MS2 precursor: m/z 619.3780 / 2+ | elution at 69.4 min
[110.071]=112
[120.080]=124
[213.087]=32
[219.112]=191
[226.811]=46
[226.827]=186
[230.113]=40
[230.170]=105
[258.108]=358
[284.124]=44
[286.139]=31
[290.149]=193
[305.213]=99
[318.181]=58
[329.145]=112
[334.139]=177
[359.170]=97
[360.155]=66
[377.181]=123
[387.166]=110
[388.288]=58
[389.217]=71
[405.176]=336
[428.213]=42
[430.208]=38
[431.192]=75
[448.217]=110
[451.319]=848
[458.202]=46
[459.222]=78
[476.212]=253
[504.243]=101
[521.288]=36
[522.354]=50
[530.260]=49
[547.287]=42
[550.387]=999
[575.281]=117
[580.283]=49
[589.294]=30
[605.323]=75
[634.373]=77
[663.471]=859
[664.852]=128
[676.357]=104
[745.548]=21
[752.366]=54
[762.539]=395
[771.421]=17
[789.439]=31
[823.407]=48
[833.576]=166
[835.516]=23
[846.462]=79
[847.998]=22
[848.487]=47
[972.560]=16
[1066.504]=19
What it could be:
- ADAFAVIVK[TMTpro] | 0.99
Modifications: a TMTpro tag on K9
Calculated monoisotopic mass: 1236.7403 Da
Precursor error: +1.0 ppm
Intensity explained: 72%
Bonds covered: 6 of 8
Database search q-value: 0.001
Stretches of unproven order: A1-A3
Fragment matches:
[110.071]=112 "none"
[120.080]=124 "imm(F)"
[213.087]=32 "none"
[219.112]=191 "internal-AF"
[226.811]=46 "none"
[226.827]=186 "none"
[230.113]=40 "a3+"
[230.170]=105 "none"
[258.108]=358 "b3+"
[284.124]=44 "none"
[286.139]=31 "none"
[290.149]=193 "internal-AFA"
[305.213]=99 "cleaved tag"
[318.181]=58 "internal-FAV"
[329.145]=112 "none"
[334.139]=177 "internal-DAF"
[359.170]=97 "none"
[360.155]=66 "none"
[377.181]=123 "a4+"
[387.166]=110 "b4-H2O+"
[388.288]=58 "none"
[389.217]=71 "internal-AFAV"
[405.176]=336 "b4+"
[428.213]=42 "none"
[430.208]=38 "none"
[431.192]=75 "none"
[448.217]=110 "a5+"
[451.319]=848 "y1+"
[458.202]=46 "b5-H2O+"
[459.222]=78 "none"
[476.212]=253 "b5+"
[504.243]=101 "none"
[521.288]=36 "none"
[522.354]=50 "none"
[530.260]=49 "none"
[547.287]=42 "a6+"
[550.387]=999 "y2+"
[575.281]=117 "b6+"
[580.283]=49 "none"
[589.294]=30 "none"
[605.323]=75 "none"
[634.373]=77 "none"
[663.471]=859 "y3+"
[664.852]=128 "none"
[676.357]=104 "none"
[745.548]=21 "none"
[752.366]=54 "none"
[762.539]=395 "y4+"
[771.421]=17 "none"
[789.439]=31 "none"
[823.407]=48 "none"
[833.576]=166 "y5+"
[835.516]=23 "none"
[846.462]=79 "none"
[847.998]=22 "none"
[848.487]=47 "none"
[972.560]=16 "none"
[1066.504]=19 "none"

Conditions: Cleaved with trypsin. Recorded on Orbitrap Fusion Lumos.